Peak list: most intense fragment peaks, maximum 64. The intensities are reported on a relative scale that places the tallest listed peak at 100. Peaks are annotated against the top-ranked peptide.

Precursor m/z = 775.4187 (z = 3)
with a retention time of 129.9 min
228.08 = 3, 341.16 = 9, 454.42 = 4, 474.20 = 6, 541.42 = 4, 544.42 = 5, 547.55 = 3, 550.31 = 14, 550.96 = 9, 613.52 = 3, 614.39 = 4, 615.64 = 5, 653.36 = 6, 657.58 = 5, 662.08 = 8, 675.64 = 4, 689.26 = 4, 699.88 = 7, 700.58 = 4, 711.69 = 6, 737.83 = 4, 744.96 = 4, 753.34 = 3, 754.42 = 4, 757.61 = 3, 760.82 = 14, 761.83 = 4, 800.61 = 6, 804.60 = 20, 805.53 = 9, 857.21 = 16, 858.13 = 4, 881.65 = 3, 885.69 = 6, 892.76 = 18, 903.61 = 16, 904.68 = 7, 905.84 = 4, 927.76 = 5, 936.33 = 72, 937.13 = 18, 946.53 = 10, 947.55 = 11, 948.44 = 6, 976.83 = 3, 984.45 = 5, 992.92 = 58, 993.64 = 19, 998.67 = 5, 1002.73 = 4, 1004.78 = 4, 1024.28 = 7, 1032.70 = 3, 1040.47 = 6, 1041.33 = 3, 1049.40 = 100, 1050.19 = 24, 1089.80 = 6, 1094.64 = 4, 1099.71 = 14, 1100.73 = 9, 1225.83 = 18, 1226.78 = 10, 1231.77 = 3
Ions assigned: 544.42 [y4], 657.58 [y5], 804.60 [y6], 903.61 [y7], 1002.73 [y8], 1099.71 [y9], 550.31 [y9(2+)], 800.61 [y13(2+)], 857.21 [y14(2+)], 892.76 [y15(2+)], 936.33 [y16(2+)], 992.92 [y17(2+)], 1049.40 [y18(2+)], 341.16 [b3], 454.42 [b4], 541.42 [b5], 881.65 [b8], 1225.83 [b11], 613.52 [b11(2+)], 711.69 [b13(2+)], 760.82 [b14(2+)], 1024.28 [b18(2+)], 1089.80 [b19(2+)], 946.53 [b17-18(2+)], 805.53 [y6 13C], 904.68 [y7 13C], 1100.73 [y9 13C], 1226.78 [b11 13C]
Possible sequences: {"[Carbamidomethyl]-GLLISAIRDNDPVVFLEHMK": 0.70}

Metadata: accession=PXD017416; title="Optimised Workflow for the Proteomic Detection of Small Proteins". The biological material was derived from Bacillus subtilis subsp. subtilis str. 168. Sample details: strain: 168 trp+; material: cells; extract: Lys-C digest; method: LTQ Orbitrap Elite, CID. MS/MS fragmentation: CID. Expect fragment mass errors of up to 0.5 m/z.